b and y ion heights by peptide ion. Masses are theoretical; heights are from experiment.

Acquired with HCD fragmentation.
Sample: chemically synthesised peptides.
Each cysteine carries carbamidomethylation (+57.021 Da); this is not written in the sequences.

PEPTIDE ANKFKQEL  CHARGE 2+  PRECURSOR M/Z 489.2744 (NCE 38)
132.102 999 y(1)
186.087 376 b(2)
261.145 52 y(2)
295.176 50 b(5)^2
314.182 143 b(3)
359.206 98 b(6)^2
389.203 222 y(3)
396.734 126 y(6)^2
423.727 38 b(7)^2
453.756 78 y(7)^2
461.251 488 b(4)
517.298 519 y(4)
589.346 73 b(5)
664.366 442 y(5)
717.404 86 b(6)
792.461 305 y(6)

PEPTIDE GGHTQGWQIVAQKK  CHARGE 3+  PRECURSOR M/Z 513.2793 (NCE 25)
147.113 81 y(1)
252.109 95 b(3)
275.208 71 y(2)
287.190 149 y(5)^2
343.732 127 y(6)^2
353.157 23 b(4)
362.662 278 b(7)^2
403.266 77 y(3)
407.761 89 y(7)^2
426.691 477 b(8)^2
474.303 477 y(4)
481.215 68 b(5)
483.233 187 b(9)^2
529.311 65 y(9)^2
532.767 22 b(10)^2
538.237 133 b(6)
573.372 999 y(5)
593.341 72 y(10)^2
643.864 236 y(11)^2
686.456 773 y(6)
712.394 20 y(12)^2
724.316 264 b(7)
814.515 174 y(7)
852.375 488 b(8)
965.459 140 b(9)

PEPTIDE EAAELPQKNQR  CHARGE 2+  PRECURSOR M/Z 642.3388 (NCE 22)
175.119 44 y(1)
201.087 82 b(2)
272.124 48 b(3)
385.717 52 y(6)^2
401.167 207 b(4)
417.220 66 y(3)
442.259 220 y(7)^2
506.780 94 y(8)^2
514.251 212 b(5)
542.299 223 y(9)^2
577.817 71 y(10)^2
770.427 999 y(6)
883.511 257 y(7)

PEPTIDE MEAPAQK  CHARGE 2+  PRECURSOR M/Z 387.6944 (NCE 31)
147.113 246 y(1)
222.134 33 y(4)^2
261.090 567 b(2)
275.171 235 y(2)
332.127 147 b(3)
346.208 142 y(3)
443.261 999 y(4)
514.298 963 y(5)
643.341 520 y(6)

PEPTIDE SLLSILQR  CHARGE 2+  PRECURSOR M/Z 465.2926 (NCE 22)
175.119 34 y(1)
201.123 849 b(2)
265.176 11 y(4)^2
303.178 102 y(2)
308.692 5 y(5)^2
314.207 246 b(3)
365.235 394 y(6)^2
401.239 85 b(4)
416.262 353 y(3)
421.777 20 y(7)^2
514.324 27 b(5)
529.346 253 y(4)
616.378 999 y(5)
627.408 11 b(6)
729.462 921 y(6)
755.466 2 b(7)
842.546 3 y(7)

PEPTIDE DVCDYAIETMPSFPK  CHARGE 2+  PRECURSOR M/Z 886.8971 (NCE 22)
244.166 576 y(2)
490.160 190 b(4)
575.319 915 y(5)
653.224 244 b(5)
706.359 338 y(6)
724.261 673 b(6)
779.849 326 y(13)^2
807.407 539 y(7)
837.345 343 b(7)
936.450 999 y(8)
1049.534 859 y(9)
1067.435 216 b(9)
1120.571 838 y(10)
1283.634 209 y(11)
1398.661 438 y(12)

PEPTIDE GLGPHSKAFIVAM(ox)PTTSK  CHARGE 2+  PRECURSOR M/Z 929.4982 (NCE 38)
147.113 114 y(1)
171.113 114 b(2)
228.134 63 b(3)
234.145 409 y(2)
335.193 423 y(3)
436.240 102 y(4)
462.246 214 b(5)
533.293 999 y(5)
549.278 120 b(6)
677.373 214 b(7)
748.410 216 b(8)
895.478 322 b(9)
1008.562 418 b(10)
1107.631 209 b(11)
1178.668 215 b(12)

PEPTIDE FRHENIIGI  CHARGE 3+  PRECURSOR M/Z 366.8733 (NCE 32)
132.102 302 y(1)
189.123 135 y(2)
221.121 41 b(3)^2
285.643 200 b(4)^2
304.177 65 b(2)
342.664 999 b(5)^2
399.206 83 b(6)^2
441.236 138 b(3)
570.278 206 b(4)
684.321 734 b(5)
797.405 118 b(6)

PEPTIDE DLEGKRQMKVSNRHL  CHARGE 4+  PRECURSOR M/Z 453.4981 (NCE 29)
132.102 209 y(1)
229.118 112 b(2)
269.161 52 y(2)
363.206 28 y(6)^2
423.572 31 y(10)^3
485.277 317 y(12)^3
528.291 999 y(13)^3
560.630 116 b(14)^3
565.986 137 y(14)^3
626.337 94 y(5)
725.405 42 y(6)
727.412 32 y(12)^2

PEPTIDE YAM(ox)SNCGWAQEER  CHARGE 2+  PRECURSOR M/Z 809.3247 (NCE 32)
175.119 250 y(1)
235.108 308 b(2)
304.162 370 y(2)
382.143 300 b(3)
433.204 357 y(3)
469.175 49 b(4)
518.219 19 y(8)^2
561.263 445 y(4)
575.241 12 y(9)^2
583.218 84 b(5)
618.757 10 y(10)^2
632.300 999 y(5)
692.274 86 y(11)^2
727.793 23 y(12)^2
743.249 37 b(6)
818.379 341 y(6)
875.401 926 y(7)
986.349 16 b(8)
1035.431 714 y(8)
1057.387 14 b(9)
1149.474 474 y(9)
1185.445 8 b(10)
1236.506 921 y(10)
1383.542 89 y(11)
1454.579 16 y(12)

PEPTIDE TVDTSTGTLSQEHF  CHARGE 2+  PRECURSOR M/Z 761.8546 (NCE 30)
201.123 890 b(2)
303.145 321 y(2)
316.150 647 b(3)
417.198 272 b(4)
432.188 127 y(3)
504.230 50 b(5)
560.246 135 y(4)
647.278 618 y(5)
760.362 365 y(6)
861.410 261 y(7)
918.432 822 y(8)
1019.479 719 y(9)
1106.511 557 y(10)
1207.559 382 y(11)
1322.586 999 y(12)

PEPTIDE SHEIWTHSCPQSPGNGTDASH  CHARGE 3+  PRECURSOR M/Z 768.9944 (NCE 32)
156.077 457 y(1)
225.098 999 b(2)
243.109 193 y(2)
314.146 88 y(3)
354.141 389 b(3)
428.183 135 y(9)^2
446.209 65 b(7)^2
467.225 156 b(4)
569.740 111 b(9)^2
587.242 134 y(6)
682.296 160 b(11)^2
701.285 84 y(7)
725.812 62 b(12)^2
754.352 92 b(6)
758.306 134 y(8)
855.359 593 y(9)
919.879 85 y(17)^2
942.391 277 y(10)
1138.474 67 b(9)
1167.503 200 y(12)

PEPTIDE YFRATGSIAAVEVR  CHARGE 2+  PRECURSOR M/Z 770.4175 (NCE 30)
175.119 422 y(1)
274.187 999 y(2)
311.139 95 b(2)
403.230 49 y(3)
467.240 193 b(3)
484.253 59 b(9)^2
519.772 118 b(10)^2
569.306 56 b(11)^2
644.373 75 y(6)
757.457 56 y(7)
844.489 46 y(8)
896.462 53 b(8)
901.510 134 y(9)
967.500 50 b(9)
1002.558 158 y(10)
1038.537 88 b(10)
1073.595 260 y(11)
1137.605 90 b(11)
1266.648 700 b(12)
1365.716 122 b(13)

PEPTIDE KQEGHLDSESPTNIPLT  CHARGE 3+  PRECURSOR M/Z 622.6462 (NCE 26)
120.066 139 y(1)
233.150 85 y(2)
330.202 825 y(3)
386.203 26 b(3)
556.254 86 b(10)^2
655.305 126 b(12)^2
712.326 796 b(13)^2
768.868 999 b(14)^2
808.395 42 b(7)
817.394 45 b(15)^2
1111.501 57 b(10)